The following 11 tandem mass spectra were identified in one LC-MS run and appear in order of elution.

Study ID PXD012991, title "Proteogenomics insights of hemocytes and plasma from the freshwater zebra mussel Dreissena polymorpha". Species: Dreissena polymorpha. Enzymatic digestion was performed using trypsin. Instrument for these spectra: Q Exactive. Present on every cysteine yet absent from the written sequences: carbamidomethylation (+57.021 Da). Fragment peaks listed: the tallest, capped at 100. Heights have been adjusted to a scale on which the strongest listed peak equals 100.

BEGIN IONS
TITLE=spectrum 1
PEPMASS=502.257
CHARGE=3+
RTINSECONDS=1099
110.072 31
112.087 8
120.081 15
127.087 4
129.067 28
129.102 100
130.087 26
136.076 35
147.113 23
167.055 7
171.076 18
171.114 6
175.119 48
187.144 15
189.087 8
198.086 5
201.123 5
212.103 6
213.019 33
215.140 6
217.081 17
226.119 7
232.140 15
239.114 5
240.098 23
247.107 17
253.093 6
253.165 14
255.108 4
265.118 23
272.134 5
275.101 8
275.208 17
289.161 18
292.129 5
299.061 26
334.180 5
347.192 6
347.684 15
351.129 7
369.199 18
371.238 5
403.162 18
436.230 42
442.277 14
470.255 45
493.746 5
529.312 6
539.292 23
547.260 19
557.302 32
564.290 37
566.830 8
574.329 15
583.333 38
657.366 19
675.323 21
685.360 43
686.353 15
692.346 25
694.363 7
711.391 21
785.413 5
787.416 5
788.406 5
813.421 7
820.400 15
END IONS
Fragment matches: y1 +R (175.12) | y2 +N (289.16) | y3 +F (436.23) | y4 +Q (564.29) | y5 +Q (692.35) | y6 +Q (820.40) | b5 (557.30) | b6 +Q (685.36) | b7 +Q (813.42) | y2-NH3 (272.13) | y4-NH3 (547.26) | y5-NH3 (675.32) | b2-NH3 (253.17) | b2-NH3++ (127.09) | b5-H2O (539.29) | b6-H2O++ (334.18) | a3 (371.24) | a5 (529.31) | a6 (657.37) | imm R-NH3 (112.09) | imm F (120.08)
Top candidate: LREASQQQQFNR (confidence 99%)
Mods: none
Chemical formula: C62H101N23O21
Intensity explained: 35%
Measured neutral mass: 1503.749 Da

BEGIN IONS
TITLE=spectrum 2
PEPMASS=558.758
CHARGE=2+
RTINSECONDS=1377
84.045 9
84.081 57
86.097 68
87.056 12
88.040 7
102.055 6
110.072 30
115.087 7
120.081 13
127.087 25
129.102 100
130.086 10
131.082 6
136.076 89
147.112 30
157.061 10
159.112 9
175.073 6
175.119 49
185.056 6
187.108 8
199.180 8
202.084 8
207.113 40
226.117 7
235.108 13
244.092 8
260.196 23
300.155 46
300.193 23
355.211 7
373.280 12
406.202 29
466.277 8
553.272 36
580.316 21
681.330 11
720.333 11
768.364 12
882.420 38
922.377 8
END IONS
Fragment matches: y1 +R (175.12) | y4 +SSG (406.20) | y5 +F (553.27) | y6 +Q (681.33) | y7 +S (768.36) | b2 +YA (235.11) | a2 (207.11) | imm Q-NH3 (84.05) | imm N (87.06) | imm F (120.08) | imm Y (136.08)
Top candidate: YANSQFSSGR (confidence 99%)
Mods: none
Chemical formula: C47H69N15O17
Intensity explained: 34%
Measured neutral mass: 1115.501 Da

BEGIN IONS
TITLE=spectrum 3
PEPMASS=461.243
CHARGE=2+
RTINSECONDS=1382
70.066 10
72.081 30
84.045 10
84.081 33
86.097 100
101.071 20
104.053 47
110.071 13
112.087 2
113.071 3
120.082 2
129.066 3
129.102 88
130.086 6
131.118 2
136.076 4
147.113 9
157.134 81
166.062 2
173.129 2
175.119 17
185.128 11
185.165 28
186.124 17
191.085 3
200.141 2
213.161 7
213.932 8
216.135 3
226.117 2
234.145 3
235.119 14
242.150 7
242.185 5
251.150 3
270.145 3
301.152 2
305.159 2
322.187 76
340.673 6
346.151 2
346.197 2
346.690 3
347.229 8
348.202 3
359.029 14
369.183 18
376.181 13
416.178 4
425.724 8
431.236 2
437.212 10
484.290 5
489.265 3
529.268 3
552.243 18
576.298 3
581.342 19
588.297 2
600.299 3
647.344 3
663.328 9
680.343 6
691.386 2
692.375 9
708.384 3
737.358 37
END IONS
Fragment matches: y1 +R (175.12) | y2 +F (322.19) | y3 +D (437.21) | y4 +D (552.24) | y5 +K (680.34) | y5++ (340.67) | y6 +G (737.36) | y6++ (369.18) | y7++ +L (425.72) | b2 +AL (185.13) | b3 +G (242.15) | b6 +KDD (600.30) | y2-NH3 (305.16) | a2 (157.13) | internal GK (186.12) | internal GKD (301.15) | internal GKDD (416.18) | imm K-NH3 (84.08) | imm L/I (86.10) | imm R-NH3 (112.09) | imm F (120.08)
Top candidate: ALGKDDFR (confidence 99%)
Mods: none
Chemical formula: C40H64N12O13
Intensity explained: 51%
Measured neutral mass: 920.471 Da

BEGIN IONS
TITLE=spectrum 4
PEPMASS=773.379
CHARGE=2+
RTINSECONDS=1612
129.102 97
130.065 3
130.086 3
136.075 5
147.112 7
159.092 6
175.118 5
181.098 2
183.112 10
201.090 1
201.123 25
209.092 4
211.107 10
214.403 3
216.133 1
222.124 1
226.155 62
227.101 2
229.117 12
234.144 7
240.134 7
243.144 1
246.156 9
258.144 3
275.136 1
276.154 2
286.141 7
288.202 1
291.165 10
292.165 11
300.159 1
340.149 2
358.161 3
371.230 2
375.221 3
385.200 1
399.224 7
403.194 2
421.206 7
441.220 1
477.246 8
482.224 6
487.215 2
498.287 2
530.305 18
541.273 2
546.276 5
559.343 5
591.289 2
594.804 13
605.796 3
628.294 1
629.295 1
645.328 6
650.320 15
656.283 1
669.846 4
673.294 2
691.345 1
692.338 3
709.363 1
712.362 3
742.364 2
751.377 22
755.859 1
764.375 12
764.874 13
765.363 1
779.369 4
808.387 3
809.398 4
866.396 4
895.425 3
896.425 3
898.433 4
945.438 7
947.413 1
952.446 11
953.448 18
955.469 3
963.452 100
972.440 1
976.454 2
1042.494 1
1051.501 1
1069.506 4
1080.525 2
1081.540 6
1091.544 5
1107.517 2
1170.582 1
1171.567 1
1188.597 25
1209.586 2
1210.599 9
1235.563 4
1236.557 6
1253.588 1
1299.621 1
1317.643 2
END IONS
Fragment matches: y1 +K (147.11) | y2 +S (234.14) | y3 +G (291.17) | y4 +W (477.25) | y5 +N (591.29) | y6 +T (692.34) | y7 +S (779.37) | y8 +S (866.40) | y9 +P (963.45) | y9++ (482.22) | y10 +K (1091.54) | y10++ (546.28) | y11 +P (1188.60) | y11++ (594.80) | y12 +E (1317.64) | b2 +EV (229.12) | b3 +E (358.16) | b9 (955.47) | b10 +N (1069.51) | b11++ +W (628.29) | y1-H2O (129.10) | y1-NH3 (130.09) | y2-H2O (216.13) | y9-H2O (945.44) | y11-H2O (1170.58) | y11-NH3 (1171.57) | y12-H2O (1299.62) | y12-H2O++ (650.32) | b2-H2O (211.11) | b3-H2O (340.15) | b10-H2O (1051.50) | a2 (201.12) | parent-H2O++ (764.38) | parent-NH3++ (764.87) | internal EP-H2O (209.09) | internal PK (226.16) | internal EP (227.10) | internal PSSTN (487.22) | internal PSSTNW (673.29) | imm W (159.09)
Top candidate: EVEPKPSSTNWGSK (confidence 99%)
Mods: none
Chemical formula: C67H104N18O24
Intensity explained: 66%
Measured neutral mass: 1544.743 Da

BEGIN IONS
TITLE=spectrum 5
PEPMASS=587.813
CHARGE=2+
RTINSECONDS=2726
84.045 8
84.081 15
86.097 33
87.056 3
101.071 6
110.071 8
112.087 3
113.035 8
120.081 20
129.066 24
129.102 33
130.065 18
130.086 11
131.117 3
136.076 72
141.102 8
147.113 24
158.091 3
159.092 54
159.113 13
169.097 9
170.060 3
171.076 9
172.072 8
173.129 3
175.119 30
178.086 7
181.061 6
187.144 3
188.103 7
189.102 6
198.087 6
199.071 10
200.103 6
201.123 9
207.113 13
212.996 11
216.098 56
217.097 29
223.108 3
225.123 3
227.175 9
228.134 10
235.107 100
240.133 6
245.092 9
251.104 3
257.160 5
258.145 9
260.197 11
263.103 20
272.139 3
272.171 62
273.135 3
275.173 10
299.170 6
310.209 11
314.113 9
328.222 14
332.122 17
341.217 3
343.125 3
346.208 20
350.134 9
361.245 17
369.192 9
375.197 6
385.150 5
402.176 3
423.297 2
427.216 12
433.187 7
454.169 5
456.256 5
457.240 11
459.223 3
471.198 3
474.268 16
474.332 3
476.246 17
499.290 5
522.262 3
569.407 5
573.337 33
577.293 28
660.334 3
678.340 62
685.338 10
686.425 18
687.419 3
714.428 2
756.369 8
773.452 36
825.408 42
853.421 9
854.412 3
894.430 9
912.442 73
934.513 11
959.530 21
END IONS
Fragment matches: y1 +K (147.11) | y2 +Q (275.17) | y3 +A (346.21) | y4 +Q (474.27) | y5 +V (573.34) | y6 +I (686.43) | y7 +S (773.45) | y8 +W (959.53) | b2 +TN (216.10) | b3 +W (402.18) | y1-H2O (129.10) | y1-NH3 (130.09) | y2-H2O (257.16) | y2-NH3 (258.15) | y4-H2O (456.26) | y4-NH3 (457.24) | b2-H2O (198.09) | b2-NH3 (199.07) | b3-NH3 (385.15) | b4-H2O (471.20) | a2 (188.10) | internal VQA (299.17) | internal IVQ (341.22) | imm Q-NH3 (84.05) | imm K-NH3 (84.08) | imm L/I (86.10) | imm N (87.06) | imm Q (101.07) | imm W (159.09)
Top candidate: TNWSIVQAQK (confidence 99%)
Mods: none
Chemical formula: C52H83N15O16
Intensity explained: 32%
Measured neutral mass: 1173.611 Da

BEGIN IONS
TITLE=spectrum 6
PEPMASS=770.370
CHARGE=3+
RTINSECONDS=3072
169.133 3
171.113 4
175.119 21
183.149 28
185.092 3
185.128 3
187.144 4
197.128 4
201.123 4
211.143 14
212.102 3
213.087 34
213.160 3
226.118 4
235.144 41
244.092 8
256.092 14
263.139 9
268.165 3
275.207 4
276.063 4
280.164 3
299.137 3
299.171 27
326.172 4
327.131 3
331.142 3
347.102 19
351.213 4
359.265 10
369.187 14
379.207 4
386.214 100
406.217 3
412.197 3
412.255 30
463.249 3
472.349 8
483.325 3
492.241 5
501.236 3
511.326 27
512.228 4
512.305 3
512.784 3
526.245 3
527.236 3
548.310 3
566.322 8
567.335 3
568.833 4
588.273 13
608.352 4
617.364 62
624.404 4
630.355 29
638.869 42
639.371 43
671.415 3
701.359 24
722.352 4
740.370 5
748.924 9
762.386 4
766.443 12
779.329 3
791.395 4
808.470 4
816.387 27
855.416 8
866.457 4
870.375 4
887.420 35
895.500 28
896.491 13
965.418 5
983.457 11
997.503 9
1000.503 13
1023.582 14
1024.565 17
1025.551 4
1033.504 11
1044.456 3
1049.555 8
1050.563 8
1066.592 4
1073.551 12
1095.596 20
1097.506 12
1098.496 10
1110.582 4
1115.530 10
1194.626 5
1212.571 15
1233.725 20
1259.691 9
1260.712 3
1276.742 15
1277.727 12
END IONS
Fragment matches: y1 +R (175.12) | y3 +PN (386.21) | y4 +D (501.24) | y5 +S (588.27) | y6 +L (701.36) | y7 +D (816.39) | y8 +A (887.42) | y9 +I (1000.50) | y10 +D (1115.53) | y11 +P (1212.57) | y20++ (1098.50) | b2 +LA (185.13) | b4 +GH (379.21) | b5 +M(+15.99) (526.25) | b7 +LT (740.37) | b8 +D (855.42) | b9 +Q (983.46) | b9++ (492.24) | b10 +N (1097.51) | y3-NH3 (369.19) | b7-H2O (722.35) | b10-CH4SO (1033.50) | a4 (351.21) | internal PDI (326.17) | internal NPD (327.13)
Top candidate: LAGHM(+15.99)LTDQNPDIADLSDPNR (confidence 99%)
Mods: oxidation on M5
Chemical formula: C95H153N29O36S
Intensity explained: 31%
Measured neutral mass: 2308.088 Da

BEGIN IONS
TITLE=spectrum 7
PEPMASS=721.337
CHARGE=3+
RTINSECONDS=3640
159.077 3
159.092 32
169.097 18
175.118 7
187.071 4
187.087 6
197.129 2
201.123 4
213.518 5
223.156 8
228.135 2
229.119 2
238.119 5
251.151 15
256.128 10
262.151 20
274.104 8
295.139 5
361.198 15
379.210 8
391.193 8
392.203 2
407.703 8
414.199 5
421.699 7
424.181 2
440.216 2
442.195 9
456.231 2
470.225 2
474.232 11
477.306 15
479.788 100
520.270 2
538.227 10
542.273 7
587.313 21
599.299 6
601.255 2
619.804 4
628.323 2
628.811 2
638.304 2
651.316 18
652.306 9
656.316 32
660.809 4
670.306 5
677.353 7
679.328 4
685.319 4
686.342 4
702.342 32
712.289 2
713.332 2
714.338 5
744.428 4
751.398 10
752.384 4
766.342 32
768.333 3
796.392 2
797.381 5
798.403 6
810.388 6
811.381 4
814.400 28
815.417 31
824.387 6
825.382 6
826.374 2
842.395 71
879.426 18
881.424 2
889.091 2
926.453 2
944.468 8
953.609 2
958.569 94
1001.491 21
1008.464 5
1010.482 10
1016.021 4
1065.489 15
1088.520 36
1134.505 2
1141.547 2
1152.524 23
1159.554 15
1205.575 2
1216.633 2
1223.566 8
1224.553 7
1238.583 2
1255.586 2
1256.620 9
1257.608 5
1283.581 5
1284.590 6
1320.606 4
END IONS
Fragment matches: y1 +R (175.12) | y2 +S (262.15) | y3 +E (391.19) | y4 +M(+15.99) (538.23) | y5 +I (651.32) | y6 +D (766.34) | y7 +I (879.43) | y7++ (440.22) | y8 +E (1008.46) | y9 +G (1065.49) | y10 +S (1152.52) | y11 +A (1223.57) | y12 +P (1320.61) | y12++ (660.81) | b2 +HL (251.15) | b3 +Q (379.21) | b4 +Y (542.27) | b5 +G (599.30) | b6 +G (656.32) | b7 +W (842.40) | b7++ (421.70) | b8++ +P (470.23) | b9 +A (1010.48) | b12 +SGE (1283.58) | y4-CH4SO (474.23) | y5-CH4SO (587.31) | y6-CH4SO (702.34) | y8-CH4SO (944.47) | y9-CH4SO (1001.49) | y10-CH4SO (1088.52) | y10-H2O (1134.51) | y11-CH4SO (1159.55) | y12-CH4SO (1256.62) | y12-CH4SO++ (628.81) | y12-NH3++ (652.31) | b3-H2O (361.20) | b6-H2O (638.30) | b7-H2O (824.39) | a2 (223.16) | a6 (628.32) | a7 (814.40) | a12 (1255.59) | internal PAS-H2O (238.12) | internal PAS (256.13) | internal SGE (274.10) | internal PASGE (442.20) | imm W (159.09) | b12 iso1 (1284.59)
Top candidate: HLQYGGWPASGEIDIM(+15.99)ESR (confidence 99%)
Mods: oxidation on M16
Chemical formula: C94H140N26O31S
Intensity explained: 59%
Measured neutral mass: 2160.989 Da

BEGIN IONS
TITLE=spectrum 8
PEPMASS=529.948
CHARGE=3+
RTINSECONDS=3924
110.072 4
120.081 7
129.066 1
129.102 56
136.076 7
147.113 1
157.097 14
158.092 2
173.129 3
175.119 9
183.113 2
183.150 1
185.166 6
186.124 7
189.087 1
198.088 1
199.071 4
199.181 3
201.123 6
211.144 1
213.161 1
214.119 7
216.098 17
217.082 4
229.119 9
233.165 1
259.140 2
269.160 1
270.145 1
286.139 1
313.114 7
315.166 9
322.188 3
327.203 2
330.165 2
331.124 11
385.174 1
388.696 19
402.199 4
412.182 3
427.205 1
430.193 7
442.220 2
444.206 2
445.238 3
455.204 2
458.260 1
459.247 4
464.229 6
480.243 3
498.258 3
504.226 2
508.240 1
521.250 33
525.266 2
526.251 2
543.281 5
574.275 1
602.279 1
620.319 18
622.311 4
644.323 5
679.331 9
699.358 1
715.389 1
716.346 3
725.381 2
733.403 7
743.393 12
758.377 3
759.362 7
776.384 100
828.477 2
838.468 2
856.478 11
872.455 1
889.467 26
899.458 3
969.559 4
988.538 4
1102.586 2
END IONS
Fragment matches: y1 +R (175.12) | y2 +F (322.19) | y3 +H (459.25) | y4 +Y (622.31) | y5 +G (679.33) | y6 +P (776.38) | y6++ (388.70) | y7 +L (889.47) | y7++ (445.24) | y8 +V (988.54) | y9 +N (1102.59) | b2 +GV (157.10) | y1-NH3 (158.09) | y3-NH3 (442.22) | y6-NH3 (759.36) | y9-NH3++ (543.28) | a2 (129.10) | internal LP-CO (183.15) | internal VL-CO (185.17) | internal NV-CO (186.12) | internal DT-CO (189.09) | internal TN-H2O (198.09) | internal DT-H2O (199.07) | internal LD-CO (201.12) | internal LP (211.14) | internal VL (213.16) | internal NV (214.12) | internal TN (216.10) | internal DT (217.08) | internal LD (229.12) | internal DTN-H2O (313.11) | internal TNV (315.17) | internal NVL (327.20) | internal LDT (330.17) | internal DTN (331.12) | internal DTNV (430.19) | internal LDTN (444.21) | internal PGYH (455.20) | imm H (110.07) | imm F (120.08) | imm Y (136.08)
Top candidate: GVLDTNVLPGYHFR (confidence 99%)
Mods: none
Chemical formula: C73H110N20O20
Intensity explained: 72%
Measured neutral mass: 1586.822 Da

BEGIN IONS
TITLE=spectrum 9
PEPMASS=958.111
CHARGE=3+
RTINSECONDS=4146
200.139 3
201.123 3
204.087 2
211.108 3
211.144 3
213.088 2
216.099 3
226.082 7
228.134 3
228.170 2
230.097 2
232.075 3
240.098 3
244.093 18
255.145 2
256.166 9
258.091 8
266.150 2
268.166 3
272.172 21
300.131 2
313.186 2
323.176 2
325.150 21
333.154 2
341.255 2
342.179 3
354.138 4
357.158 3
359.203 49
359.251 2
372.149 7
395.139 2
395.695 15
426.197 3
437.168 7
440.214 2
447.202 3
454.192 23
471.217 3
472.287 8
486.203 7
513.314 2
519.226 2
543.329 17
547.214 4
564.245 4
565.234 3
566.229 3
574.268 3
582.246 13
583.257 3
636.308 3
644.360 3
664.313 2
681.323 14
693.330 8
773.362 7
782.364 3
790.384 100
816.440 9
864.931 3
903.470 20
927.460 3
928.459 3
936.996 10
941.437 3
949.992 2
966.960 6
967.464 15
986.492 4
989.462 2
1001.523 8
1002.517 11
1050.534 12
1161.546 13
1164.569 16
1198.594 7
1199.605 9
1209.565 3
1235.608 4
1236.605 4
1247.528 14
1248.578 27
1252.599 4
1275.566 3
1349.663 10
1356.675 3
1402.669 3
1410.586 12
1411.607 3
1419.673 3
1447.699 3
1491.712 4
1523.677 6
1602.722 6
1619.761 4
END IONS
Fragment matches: y2 +PR (272.17) | y3 +S (359.20) | y5 +YN (636.31) | y6 +G (693.33) | y7 +P (790.38) | y7++ (395.70) | y8 +L (903.47) | y9 +F (1050.53) | y10 +N (1164.57) | y11 +A (1235.61) | y12 +N (1349.66) | b2 +VK (228.17) | b3 +L (341.26) | b6 +STD (644.36) | b12 (1247.53) | b13 +Y (1410.59) | b14 +I (1523.68) | y2-NH3 (255.15) | y3-NH3 (342.18) | y7-NH3 (773.36) | b2-NH3 (211.14) | b5-H2O++ (256.17) | b23-H2O++ (1248.58) | internal IN-CO (200.14) | internal LS (201.12) | internal IN (228.13) | internal LPG (268.17) | internal NAN (300.13) | internal ANF (333.15) | y11 iso1 (1236.61)
Top candidate: VKLSTDGNDDSDYINANFLPGYNSPR (confidence 90%)
Mods: none
Chemical formula: C124H186N34O45
Intensity explained: 50%
Measured neutral mass: 2871.311 Da

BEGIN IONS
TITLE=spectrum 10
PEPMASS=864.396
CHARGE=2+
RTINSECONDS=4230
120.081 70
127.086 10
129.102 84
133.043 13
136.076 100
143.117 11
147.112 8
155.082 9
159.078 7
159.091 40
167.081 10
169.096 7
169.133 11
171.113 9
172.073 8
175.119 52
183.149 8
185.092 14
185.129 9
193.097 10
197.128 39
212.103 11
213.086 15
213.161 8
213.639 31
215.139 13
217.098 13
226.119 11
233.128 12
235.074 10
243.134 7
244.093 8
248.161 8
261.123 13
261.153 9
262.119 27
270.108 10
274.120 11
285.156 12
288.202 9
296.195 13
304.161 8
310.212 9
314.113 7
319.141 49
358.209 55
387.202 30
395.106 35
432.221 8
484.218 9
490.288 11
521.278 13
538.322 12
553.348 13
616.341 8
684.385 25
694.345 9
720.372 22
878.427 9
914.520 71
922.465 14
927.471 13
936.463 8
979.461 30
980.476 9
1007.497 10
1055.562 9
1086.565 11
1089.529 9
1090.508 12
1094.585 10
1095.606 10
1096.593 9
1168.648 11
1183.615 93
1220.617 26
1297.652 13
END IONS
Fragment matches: y1 +K (147.11) | y2 +N (261.15) | y3 +P (358.21) | y4 +Y (521.28) | y7 +LED (878.43) | y8 +T (979.46) | y10 +LQ (1220.62) | b2 +M(+15.99)S (235.07) | b3 +C (395.11) | y1-H2O (129.10) | y9-H2O (1089.53) | y9-NH3 (1090.51) | imm C(cam) (133.04) | imm Y (136.08)
Top candidate: M(+15.99)SCLLQTLEDYPNK (confidence 90%)
Mods: oxidation on M1
Chemical formula: C73H118N18O26S2
Intensity explained: 28%
Measured neutral mass: 1726.777 Da
Looks chimeric with: FNGLNPGDPDLVLETK/2 at m/z 864.94, with y2 (248.16) | b2 (262.12) | b3 (319.14) | b4 (432.22) | y4 (490.29) | y8 (914.52) | y10 (1086.57) | y11 (1183.62)

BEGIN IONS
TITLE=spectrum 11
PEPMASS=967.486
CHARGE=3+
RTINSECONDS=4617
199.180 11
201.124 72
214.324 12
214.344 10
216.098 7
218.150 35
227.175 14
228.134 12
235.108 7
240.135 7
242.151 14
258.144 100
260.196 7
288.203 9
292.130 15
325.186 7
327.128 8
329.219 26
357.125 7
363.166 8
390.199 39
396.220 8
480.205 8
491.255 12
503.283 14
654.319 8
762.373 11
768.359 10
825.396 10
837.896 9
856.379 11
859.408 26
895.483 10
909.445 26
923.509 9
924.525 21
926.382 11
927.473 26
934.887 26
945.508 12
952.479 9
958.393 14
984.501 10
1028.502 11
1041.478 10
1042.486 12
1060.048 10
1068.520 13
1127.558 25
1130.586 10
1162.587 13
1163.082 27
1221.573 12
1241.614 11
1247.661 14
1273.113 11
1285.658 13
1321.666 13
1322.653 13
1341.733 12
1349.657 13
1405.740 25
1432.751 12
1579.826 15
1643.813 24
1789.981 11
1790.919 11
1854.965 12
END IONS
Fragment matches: y2 +AK (218.15) | y4 +GD (390.20) | y5 +L (503.28) | y11 (1221.57) | y12 +K (1349.66) | y14 +FF (1643.81) | y16++ +PI (927.47) | y17++ +N (984.50) | y21++ (1162.59) | b2 +SL (201.12) | b3 +G (258.14) | y13-CH4SO (1432.75) | y16-CH4SO++ (895.48) | y21-CH4SO++ (1130.59) | b3-H2O (240.14) | b5-H2O (396.22) | b17-H2O (1790.92) | internal AAV (242.15) | internal GYA (292.13) | internal NPI (325.19) | internal DNP (327.13) | internal GYAA (363.17) | y21++ iso1 (1163.08)
Top candidate: SLGVGYAAVDNPIFFKENTNM(+15.99)LLGDAK (confidence 90%)
Mods: oxidation on M21
Chemical formula: C130H202N32O41S
Intensity explained: 46%
Measured neutral mass: 2899.436 Da